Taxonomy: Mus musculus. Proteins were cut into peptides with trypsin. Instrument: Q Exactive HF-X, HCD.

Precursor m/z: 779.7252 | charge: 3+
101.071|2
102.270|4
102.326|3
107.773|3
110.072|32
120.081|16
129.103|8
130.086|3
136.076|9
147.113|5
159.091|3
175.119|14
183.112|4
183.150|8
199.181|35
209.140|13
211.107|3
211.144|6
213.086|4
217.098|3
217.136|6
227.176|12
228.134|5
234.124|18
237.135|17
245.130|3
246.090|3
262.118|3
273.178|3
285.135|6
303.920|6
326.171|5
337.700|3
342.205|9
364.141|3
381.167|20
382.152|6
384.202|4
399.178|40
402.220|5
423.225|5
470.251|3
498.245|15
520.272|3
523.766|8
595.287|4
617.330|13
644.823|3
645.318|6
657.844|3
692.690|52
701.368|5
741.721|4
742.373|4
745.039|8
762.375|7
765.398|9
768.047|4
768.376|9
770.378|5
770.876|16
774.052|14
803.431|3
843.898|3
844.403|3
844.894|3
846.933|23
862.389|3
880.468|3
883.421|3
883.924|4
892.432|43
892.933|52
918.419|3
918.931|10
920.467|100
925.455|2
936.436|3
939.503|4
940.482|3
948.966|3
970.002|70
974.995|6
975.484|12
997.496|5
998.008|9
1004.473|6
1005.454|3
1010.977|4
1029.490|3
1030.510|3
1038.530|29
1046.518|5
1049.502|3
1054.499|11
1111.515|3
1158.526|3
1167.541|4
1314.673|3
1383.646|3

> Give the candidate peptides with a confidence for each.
{"NFHVFYQLLEGGEEETLRR": "near certain, 99%"}

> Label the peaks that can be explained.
{"y1": 175.119, "y4++": 273.178, "y5++": 337.700, "y6": 803.431, "y6++": 402.220, "y9": 1046.518, "y9++": 523.766, "y11++": 644.823, "y12++": 701.368, "y13++": 765.398, "y14++": 846.933, "y15++": 920.467, "y16++": 970.002, "y17++": 1038.530, "y17+++": 692.690, "b2": 262.118, "b3": 399.178, "b4": 498.245, "b5": 645.318, "b7": 936.436, "b8": 1049.502, "y9-NH3": 1029.490, "y10-NH3": 1158.526, "b3-H2O": 381.167, "b3-NH3": 382.152, "b7-H2O": 918.419, "a2": 234.124, "a4": 470.251, "precursor-NH3+++": 774.052, "LL-CO internal": 199.181, "HV-CO internal": 209.140, "LL internal": 227.176, "HV internal": 237.135, "FH internal": 285.135, "FHV internal": 384.202, "imm(Q)": 101.071, "imm(H)": 110.072, "imm(F)": 120.081, "imm(Y)": 136.076}